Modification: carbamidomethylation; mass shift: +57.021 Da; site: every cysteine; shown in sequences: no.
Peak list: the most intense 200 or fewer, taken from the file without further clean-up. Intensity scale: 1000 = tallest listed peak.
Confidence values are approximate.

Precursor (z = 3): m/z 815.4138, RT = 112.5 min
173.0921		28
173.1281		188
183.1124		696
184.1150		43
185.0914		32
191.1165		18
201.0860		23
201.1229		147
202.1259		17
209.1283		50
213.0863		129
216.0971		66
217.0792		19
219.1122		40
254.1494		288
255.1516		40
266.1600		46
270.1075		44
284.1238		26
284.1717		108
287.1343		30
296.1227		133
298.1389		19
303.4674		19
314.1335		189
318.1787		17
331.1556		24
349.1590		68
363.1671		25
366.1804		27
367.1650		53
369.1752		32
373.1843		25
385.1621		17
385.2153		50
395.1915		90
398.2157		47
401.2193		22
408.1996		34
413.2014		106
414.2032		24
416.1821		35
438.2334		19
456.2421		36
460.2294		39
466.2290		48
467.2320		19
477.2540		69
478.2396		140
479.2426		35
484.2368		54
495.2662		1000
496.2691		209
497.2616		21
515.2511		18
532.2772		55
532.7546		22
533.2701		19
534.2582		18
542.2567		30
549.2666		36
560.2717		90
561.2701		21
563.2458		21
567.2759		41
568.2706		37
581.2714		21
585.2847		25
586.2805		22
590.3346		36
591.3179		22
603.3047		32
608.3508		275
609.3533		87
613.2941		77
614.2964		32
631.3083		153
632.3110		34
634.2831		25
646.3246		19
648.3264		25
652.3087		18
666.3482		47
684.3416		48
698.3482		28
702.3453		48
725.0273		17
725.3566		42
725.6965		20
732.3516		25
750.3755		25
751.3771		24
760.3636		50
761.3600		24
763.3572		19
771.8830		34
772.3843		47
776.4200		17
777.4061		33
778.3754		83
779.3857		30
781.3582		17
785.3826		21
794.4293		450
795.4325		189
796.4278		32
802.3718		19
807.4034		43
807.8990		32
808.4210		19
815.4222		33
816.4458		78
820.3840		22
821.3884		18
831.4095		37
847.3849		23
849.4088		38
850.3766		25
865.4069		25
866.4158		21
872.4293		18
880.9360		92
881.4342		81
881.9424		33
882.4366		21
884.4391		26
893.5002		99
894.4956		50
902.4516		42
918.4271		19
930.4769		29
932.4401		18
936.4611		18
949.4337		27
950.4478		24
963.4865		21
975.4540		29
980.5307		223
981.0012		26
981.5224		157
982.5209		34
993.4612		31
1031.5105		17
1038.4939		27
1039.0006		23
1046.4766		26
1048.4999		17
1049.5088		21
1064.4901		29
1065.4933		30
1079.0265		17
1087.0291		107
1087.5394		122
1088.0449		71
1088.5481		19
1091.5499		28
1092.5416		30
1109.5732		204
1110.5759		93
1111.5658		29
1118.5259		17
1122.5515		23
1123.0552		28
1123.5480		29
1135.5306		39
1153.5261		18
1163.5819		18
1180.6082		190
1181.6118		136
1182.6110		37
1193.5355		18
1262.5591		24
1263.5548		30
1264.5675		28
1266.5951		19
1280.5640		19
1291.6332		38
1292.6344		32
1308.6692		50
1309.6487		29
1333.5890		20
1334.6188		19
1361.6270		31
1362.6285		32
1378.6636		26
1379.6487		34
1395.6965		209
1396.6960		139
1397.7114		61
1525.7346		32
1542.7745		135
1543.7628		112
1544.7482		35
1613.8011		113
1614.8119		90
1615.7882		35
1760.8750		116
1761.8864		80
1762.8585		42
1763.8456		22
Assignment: VTAPDTVFAFSQAESVWLPNHK - 99%
PTMs: none; Precursor error: +1.0 ppm; Explained intensity: 76%; Protein match: Pyruvate dehydrogenase (E1 subunit beta) (BATR1942_05065, A0ABN3ZBK5); Organism: Bacillus atrophaeus
Ion assignments:
173.09,internal-TA
173.13,a2
183.11,b2-H2O
184.12,b2-H2O isotope
185.09,internal-PD-CO
191.12,internal-FA-CO
201.09,internal-AE
201.12,b2
202.13,b2 isotope
213.09,internal-PD
216.10,internal-SQ
217.08,internal-DT
219.11,internal-FA
254.15,b3-H2O
255.15,b3-H2O isotope
266.16,y2-H2O
284.12,internal-APD
284.17,y2
287.13,internal-SQA
296.12,internal-PDT-H2O
314.13,internal-PDT
318.18,internal-VFA
349.16,internal-PNH
363.17,internal-FSQ
366.18,internal-FAF
373.18,internal-SVW
398.22,y3
413.20,internal-PDTV
414.20,internal-PDTV isotope
456.24,a5
466.23,b5-H2O
467.23,b5-H2O isotope
477.25,y4-H2O
478.24,y4-NH3
479.24,y4-NH3 isotope
484.24,b5
495.27,y4
496.27,y4 isotope
560.27,internal-PDTVF
561.27,internal-PDTVF isotope
567.28,b6-H2O
585.28,b6
591.32,y5-NH3
608.35,y5
609.35,y5 isotope
631.31,internal-PDTVFA
632.31,internal-PDTVFA isotope
646.32,y11-NH3^2+
666.35,b7-H2O
684.34,b7
698.35,y12^2+
725.03,y19^3+
725.36,y19^3+ isotope
725.70,y19^3+ 2nd isotope
771.88,y13^2+
772.38,y13^2+ isotope
777.41,y6-NH3
794.43,y6
795.43,y6 isotope
807.40,y14^2+
807.90,y14^2+ isotope
831.41,b8
872.43,y15-NH3^2+
880.94,y15^2+
881.43,y15^2+ isotope
881.94,y15^2+ 2nd isotope
882.44,y15^2+ 3rd isotope
884.44,b9-H2O
893.50,y7
894.50,y7 isotope
902.45,b9
930.48,y16^2+
963.49,y8-NH3
980.53,y8
981.00,y17^2+
1031.51,b10-H2O
1038.49,y18^2+
1039.00,y18^2+ isotope
1049.51,b10
1087.03,y19^2+
1087.54,y19^2+ isotope
1088.04,y19^2+ 2nd isotope
1088.55,y19^2+ 3rd isotope
1091.55,y9-H2O
1092.54,y9-NH3
1109.57,y9
1110.58,y9 isotope
1122.55,y20^2+
1123.06,y20^2+ isotope
1123.55,y20^2+ 2nd isotope
1163.58,y10-NH3
1180.61,y10
1181.61,y10 isotope
1182.61,y10 2nd isotope
1291.63,y11-NH3
1292.63,y11-NH3 isotope
1308.67,y11
1378.66,y12-NH3
1395.70,y12
1396.70,y12 isotope
1397.71,y12 2nd isotope
1525.73,y13-NH3
1542.77,y13
1613.80,y14
1614.81,y14 isotope
1760.88,y15
1761.89,y15 isotope

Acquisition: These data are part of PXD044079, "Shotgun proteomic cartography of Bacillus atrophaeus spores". Derived from Bacillus atrophaeus ATCC 9372. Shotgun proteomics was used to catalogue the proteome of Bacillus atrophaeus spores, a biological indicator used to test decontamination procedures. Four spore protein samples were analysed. Proteolysis was carried out with trypsin. The mass spectrometer used for acquisition was Q Exactive HF.